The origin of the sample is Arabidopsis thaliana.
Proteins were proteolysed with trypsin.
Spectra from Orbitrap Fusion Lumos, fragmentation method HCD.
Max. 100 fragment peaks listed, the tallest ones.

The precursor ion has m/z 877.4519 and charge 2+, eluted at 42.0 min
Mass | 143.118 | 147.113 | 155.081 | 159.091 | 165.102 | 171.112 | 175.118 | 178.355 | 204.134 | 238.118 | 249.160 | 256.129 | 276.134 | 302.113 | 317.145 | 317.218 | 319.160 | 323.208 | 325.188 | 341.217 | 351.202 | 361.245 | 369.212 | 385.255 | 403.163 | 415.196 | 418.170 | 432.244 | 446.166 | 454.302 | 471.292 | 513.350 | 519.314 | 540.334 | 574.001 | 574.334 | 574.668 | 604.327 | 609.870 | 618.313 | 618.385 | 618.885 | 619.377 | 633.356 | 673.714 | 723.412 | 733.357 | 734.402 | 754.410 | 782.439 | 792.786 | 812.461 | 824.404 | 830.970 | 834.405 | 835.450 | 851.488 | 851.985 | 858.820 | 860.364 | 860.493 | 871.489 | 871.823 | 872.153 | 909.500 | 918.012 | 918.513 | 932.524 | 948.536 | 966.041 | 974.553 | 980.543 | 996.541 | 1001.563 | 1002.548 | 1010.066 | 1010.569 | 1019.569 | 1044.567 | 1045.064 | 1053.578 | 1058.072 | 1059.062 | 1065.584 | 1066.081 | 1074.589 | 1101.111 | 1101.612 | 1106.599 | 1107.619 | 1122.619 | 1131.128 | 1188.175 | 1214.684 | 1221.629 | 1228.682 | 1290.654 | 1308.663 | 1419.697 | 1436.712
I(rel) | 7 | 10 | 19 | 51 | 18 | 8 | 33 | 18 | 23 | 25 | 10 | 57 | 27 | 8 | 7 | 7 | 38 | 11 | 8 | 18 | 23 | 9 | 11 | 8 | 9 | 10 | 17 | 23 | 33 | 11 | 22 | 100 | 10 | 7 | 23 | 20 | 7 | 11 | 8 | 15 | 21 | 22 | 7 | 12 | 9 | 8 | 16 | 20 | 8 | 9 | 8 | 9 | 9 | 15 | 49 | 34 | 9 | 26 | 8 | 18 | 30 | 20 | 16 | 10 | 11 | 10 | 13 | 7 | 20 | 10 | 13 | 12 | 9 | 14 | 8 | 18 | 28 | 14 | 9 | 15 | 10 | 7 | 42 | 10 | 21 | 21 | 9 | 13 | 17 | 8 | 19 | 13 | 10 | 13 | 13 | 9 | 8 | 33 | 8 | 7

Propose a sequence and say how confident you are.
GLFQSDSALTTNSATLK (confidence 99%)

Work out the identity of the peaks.
y(1)+ 147.113
y(3)+ 361.245
y(5)+ 519.314
y(6)+ 633.356
y(7)+ 734.402
y(8)+ 835.450
y(9)+ 948.536
y(10)+ 1019.569
y(11)+ 1106.599
y(12)+ 1221.629
y(13)+ 1308.663
y(14)+ 1436.712
b(2)+ 171.112
y(10)-H2O+ 1001.563
y(10)-NH3+ 1002.548
y(13)-H2O+ 1290.654
y(14)-NH3+ 1419.697
a(2)+ 143.118

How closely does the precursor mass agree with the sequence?
Referenced to the computed m/z of 877.4520, the error is -0.1 ppm.

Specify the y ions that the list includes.
y1, y3, y5, y6, y7, y8, y9, y10, y11, y12, y13 and y14.